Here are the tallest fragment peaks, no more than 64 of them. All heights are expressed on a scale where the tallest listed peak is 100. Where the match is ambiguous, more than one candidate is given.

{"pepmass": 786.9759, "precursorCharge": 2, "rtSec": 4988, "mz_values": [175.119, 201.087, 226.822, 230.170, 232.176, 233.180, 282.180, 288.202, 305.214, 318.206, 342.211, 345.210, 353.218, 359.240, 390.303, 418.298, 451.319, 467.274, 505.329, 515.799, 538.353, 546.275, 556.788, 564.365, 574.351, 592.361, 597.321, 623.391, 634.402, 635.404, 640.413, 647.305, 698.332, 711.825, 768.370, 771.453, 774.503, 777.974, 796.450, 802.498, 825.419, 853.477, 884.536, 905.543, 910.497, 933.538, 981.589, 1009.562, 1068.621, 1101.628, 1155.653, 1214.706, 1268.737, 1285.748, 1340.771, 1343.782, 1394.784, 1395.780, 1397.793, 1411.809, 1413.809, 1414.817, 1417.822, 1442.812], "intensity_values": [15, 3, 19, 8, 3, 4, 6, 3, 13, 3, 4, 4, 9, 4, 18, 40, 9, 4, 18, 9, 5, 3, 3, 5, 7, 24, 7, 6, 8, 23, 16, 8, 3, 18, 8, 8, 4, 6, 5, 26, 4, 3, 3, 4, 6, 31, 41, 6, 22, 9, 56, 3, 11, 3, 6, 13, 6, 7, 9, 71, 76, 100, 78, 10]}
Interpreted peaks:
* 175.12 = y1 +R
* 288.20 = y2 +I
* 359.24 = y3 +A
* 640.41 = y6 +PAI
* 771.45 = y7 +M
* 884.54 = y8 +I
* 981.59 = y9 +P
* 1068.62 = y10 +S
* 1155.65 = y11 +S
* 418.30 = b1 +[TMTpro]-L
* 505.33 = b2 +S
* 592.36 = b3 +S
* 802.50 = b5 +PI
* 933.54 = b6 +M
* 1101.63 = b8 +PA
* 1214.71 = b9 +I
* 1285.75 = b10 +A
* 342.21 = y3-NH3
* 623.39 = y6-NH3
* 574.35 = b3-H2O
* 390.30 = a1
* 564.37 = a3
* 774.50 = a5
* 905.54 = a6
* 777.97 = parent-H2O^2
* 282.18 = internal PAI
* 353.22 = internal PAIA
* 305.21 = tag ion
Candidate: [TMTpro]-LSSPIMPAIAIR - secure
PTMs: a TMTpro tag on the N-terminus
Theoretical neutral mass: 1571.9394 Da
Share of listed intensity explained: 42%
Observed mass: 1571.937 Da
Order taken from the database: P7-A8

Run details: Proteins were digested with trypsin. Acquisition instrument: Orbitrap Fusion Lumos.